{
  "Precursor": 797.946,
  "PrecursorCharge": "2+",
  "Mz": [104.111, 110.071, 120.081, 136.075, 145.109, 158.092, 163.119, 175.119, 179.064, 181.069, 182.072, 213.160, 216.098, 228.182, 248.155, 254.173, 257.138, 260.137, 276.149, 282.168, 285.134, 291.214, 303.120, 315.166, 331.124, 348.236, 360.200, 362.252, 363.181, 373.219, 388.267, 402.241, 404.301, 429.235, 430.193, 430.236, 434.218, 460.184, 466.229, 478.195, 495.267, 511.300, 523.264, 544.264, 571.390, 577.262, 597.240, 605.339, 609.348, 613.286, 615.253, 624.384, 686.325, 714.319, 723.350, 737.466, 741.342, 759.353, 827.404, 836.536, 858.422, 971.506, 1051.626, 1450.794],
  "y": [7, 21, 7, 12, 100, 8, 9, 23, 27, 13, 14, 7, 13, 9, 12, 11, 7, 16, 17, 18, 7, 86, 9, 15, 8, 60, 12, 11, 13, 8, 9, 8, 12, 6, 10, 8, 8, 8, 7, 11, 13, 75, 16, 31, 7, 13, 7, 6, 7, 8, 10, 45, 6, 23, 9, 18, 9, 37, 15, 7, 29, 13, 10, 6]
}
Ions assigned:
  291.214 y1 +K[iTRAQ4plex]
  348.236 y2 +G
  511.300 y3 +Y
  624.384 y4 +I
  737.466 y5 +I
  836.536 y6 +V
  1051.626 y8 +SQ
  282.168 b1 +[iTRAQ4plex]-H
  429.235 b2 +F
  544.264 b3 +D
  759.353 b5 +SQ
  858.422 b6 +V
  971.506 b7 +I
  613.286 b4-H2O
  741.342 b5-H2O
  254.173 a1
  213.160 int VI
  216.098 int SQ
  315.166 int SQV
  331.124 int DSQ
  430.193 int DSQV
  478.195 int FDSQ
  110.071 H immonium
  120.081 F immonium
  136.075 Y immonium
  145.109 intact tag
Shortlist:
  [iTRAQ4plex]-HFDSQVIIYGK[iTRAQ4plex] | high, 99%
Modifications: an iTRAQ 4-plex tag on the N-terminus and an iTRAQ 4-plex tag on K11; Chemical formula: C69[13C]6H115N17[15N]2O19; Matched intensity: 62%; Backbone bonds with an ion: 9 of 10; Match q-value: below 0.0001; Protein's organism: Mus musculus; Neutral mass: 1593.877 Da; Order taken from the database: S4-Q5

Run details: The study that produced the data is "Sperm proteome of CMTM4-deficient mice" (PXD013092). The sample is from Mus musculus. Sample details: material: sperm; itraq mix: Cmtm4 knockout and wild type. The protease here was trypsin. Instrument used: Q Exactive.